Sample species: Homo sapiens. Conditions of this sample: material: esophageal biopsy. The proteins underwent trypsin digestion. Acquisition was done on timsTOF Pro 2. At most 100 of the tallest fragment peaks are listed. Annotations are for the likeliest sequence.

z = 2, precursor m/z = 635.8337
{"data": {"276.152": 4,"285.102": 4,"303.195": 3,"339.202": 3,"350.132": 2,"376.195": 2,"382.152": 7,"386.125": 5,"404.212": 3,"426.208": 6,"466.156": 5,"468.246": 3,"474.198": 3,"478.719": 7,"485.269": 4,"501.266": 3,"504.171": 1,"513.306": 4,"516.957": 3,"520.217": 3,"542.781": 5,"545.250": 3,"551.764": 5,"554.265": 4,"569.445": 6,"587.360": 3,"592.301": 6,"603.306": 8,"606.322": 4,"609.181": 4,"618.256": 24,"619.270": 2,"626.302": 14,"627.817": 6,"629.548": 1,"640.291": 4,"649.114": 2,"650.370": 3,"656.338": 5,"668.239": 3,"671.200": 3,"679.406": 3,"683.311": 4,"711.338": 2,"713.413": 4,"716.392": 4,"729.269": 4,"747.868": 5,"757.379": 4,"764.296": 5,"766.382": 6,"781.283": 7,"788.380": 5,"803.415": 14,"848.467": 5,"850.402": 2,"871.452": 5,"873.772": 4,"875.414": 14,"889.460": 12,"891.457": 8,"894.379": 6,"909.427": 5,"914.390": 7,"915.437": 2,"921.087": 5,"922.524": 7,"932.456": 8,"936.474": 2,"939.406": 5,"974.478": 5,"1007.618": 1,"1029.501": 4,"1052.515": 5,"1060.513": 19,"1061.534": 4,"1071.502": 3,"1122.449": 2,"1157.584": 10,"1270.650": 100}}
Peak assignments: {"y2 +EK": 276.152, "y3 +Q": 404.212, "y5 +QA": 603.306, "y6 +I": 716.392, "y7 +S": 803.415, "y8 +E": 932.456, "y9 +Q": 1060.513, "b3 +PLQ": 339.202, "b4 +E": 468.246, "y8-NH3": 915.437, "p": 1270.650}
ID: PLQESIQAQEK - probable
Error: -2.9 ppm; Bond coverage: 7 of 10; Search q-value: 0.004; From protein: Envoplakin (EVPL, Q92817); Residues: 848-858; Species: Homo sapiens; Precursor neutral mass: 1269.653 Da; Residues whose order the peaks leave open: P1-L2, Q7-A8, E10-K11